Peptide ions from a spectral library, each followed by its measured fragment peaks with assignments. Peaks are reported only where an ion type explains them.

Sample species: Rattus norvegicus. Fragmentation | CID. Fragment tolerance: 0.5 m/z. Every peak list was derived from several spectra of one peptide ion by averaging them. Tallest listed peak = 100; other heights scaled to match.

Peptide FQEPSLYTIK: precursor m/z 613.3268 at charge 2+
242.10	2	y2-H2O
248.13	2	a2
258.10	3	b2-H2O
259.13	12	b2-NH3
260.17	3	y2
276.13	30	b2
361.23	6	y3
388.17	5	b3-NH3
405.17	12	b3
524.33	7	y4
724.40	6	y6
803.43	6	y7-H2O
821.47	100	y7
932.47	25	y8-H2O
950.47	80	y8
1061.53	13	b9-H2O or y9-NH3
Reliability: 0.99

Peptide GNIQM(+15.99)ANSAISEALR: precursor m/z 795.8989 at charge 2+
172.10	14	b2
175.17	5	y1
257.20	11	a3
285.17	21	b3
288.23	11	y2
359.27	20	y3
413.23	10	b4
488.33	14	y4
543.23	13	b5-NH3
557.33	6	y5-H2O
560.33	16	b5
575.37	76	y5
631.37	10	b6
644.87	39	y12-H2O(2+)
653.90	43	y12(2+)
688.43	35	y6
710.37	20	y13(2+)
759.53	35	y7
846.50	44	y8
960.57	75	y9
999.57	12	b10-NH3
1031.60	100	y10
1178.60	77	y11
1306.67	28	y12
Reliability: 0.99

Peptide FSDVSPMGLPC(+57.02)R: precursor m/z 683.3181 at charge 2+
207.13	3	a2
235.13	4	b2
332.17	7	b3-H2O
350.17	22	b3
415.27	3	y3-NH3
415.77	7	y7(2+)
421.27	11	a4
432.27	24	y3
449.27	6	b4
459.27	4	y8(2+)
508.33	4	a5
518.30	7	b5-H2O
536.23	9	b5
545.33	4	y4
602.37	13	y5
633.40	2	b6
674.40	4	parent-H2O(2+)
733.40	6	y6
830.40	100	y7
917.53	72	y8
934.57	4	b9
1016.63	10	y9
1131.70	13	y10
1218.70	4	y11
Reliability: 0.99

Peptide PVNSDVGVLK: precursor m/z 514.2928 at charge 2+
169.13	30	a2
197.10	15	b2
260.17	11	y2
311.17	6	b3
398.17	4	b4
416.27	19	y4
495.20	3	b5-H2O
612.27	5	b6
630.33	8	y6
652.27	6	b7-NH3
669.23	10	b7
717.40	18	y7
740.33	3	a8
751.33	3	b8-NH3
768.30	5	b8
814.37	15	y8-NH3
831.40	100	y8
913.47	4	y9-NH3
930.50	43	y9
Reliability: 0.99